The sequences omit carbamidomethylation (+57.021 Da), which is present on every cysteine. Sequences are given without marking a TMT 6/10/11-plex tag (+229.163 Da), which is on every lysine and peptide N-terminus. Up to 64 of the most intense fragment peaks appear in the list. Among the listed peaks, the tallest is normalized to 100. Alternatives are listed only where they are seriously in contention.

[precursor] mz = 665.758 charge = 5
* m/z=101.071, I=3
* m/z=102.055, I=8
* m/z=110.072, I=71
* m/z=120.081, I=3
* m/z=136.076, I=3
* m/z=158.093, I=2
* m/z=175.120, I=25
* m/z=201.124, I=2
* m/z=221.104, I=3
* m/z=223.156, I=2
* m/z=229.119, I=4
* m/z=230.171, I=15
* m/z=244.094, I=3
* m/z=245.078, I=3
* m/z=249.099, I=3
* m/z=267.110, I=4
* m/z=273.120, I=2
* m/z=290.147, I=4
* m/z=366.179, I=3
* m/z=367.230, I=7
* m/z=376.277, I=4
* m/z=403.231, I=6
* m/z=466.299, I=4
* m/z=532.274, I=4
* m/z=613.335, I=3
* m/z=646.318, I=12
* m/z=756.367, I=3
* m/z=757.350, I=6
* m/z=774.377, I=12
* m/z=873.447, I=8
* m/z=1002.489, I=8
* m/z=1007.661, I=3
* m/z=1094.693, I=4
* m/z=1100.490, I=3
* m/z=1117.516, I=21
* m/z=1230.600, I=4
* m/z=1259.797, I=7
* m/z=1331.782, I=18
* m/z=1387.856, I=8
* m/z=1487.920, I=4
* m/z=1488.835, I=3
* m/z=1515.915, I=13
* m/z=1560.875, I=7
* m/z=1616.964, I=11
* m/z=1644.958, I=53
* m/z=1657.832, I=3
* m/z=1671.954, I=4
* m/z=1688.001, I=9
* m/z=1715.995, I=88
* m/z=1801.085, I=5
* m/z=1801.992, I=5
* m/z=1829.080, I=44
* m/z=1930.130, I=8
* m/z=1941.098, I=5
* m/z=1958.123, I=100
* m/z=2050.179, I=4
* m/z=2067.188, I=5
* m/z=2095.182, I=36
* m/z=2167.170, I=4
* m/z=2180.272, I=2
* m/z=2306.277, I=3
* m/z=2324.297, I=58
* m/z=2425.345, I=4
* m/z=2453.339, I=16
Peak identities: {"b11": 1958.12, "b9": 1716.00, "H immonium": 110.07, "b8": 1644.96, "b10": 1829.08, "b12": 2095.18, "y1": 175.12, "y9": 1117.52, "tag ion": 230.17, "b7": 1515.92, "y5": 646.32, "y6": 774.38, "a8": 1616.96, "a9": 1688.00, "E immonium": 102.06, "a11": 1930.13, "y7": 873.45, "y8": 1002.49, "b6": 1387.86, "b5": 1259.80, "y3": 403.23, "y6-NH3": 757.35, "b11-NH3": 1941.10, "a12": 2067.19, "a10": 1801.09, "a7": 1487.92, "internal ID": 229.12, "y4": 532.27, "internal EH": 267.11, "y10": 1230.60, "y2": 290.15, "internal DE": 245.08, "b14-NH3": 2306.28, "internal HID": 366.18, "Q immonium": 101.07, "y9-NH3": 1100.49, "internal EH-H2O": 249.10, "y6-H2O": 756.37, "internal NE": 244.09, "y2-NH3": 273.12, "y1-NH3": 158.09, "internal ID-CO": 201.12}
Ranking:
1. KGEKEQQEAIEHIDEVQNEIDR (prob. 0.99)
Modified residues: only the fixed ones
Formula: C133[13C]12H237N36[15N]3O49
Cleavages seen: 17 of 21
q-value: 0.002
Order not shown by the fragments: K1-E5

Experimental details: The sample comes from Homo sapiens. Sample details: strain: iPSC line with NKX2-1 GFP and SFTPC tdTomato reporters; material: iPSC-derived alveolar epithelial type 2 cells; genotype: doxycycline-inducible KRAS G12D in AAVS1; extract: whole proteome; tmt mix: doxycycline vs vehicle. The digestion used trypsin. For these measurements the instrument was Q Exactive HF-X. Charge deconvolution was applied to those fragments whose charge was readable.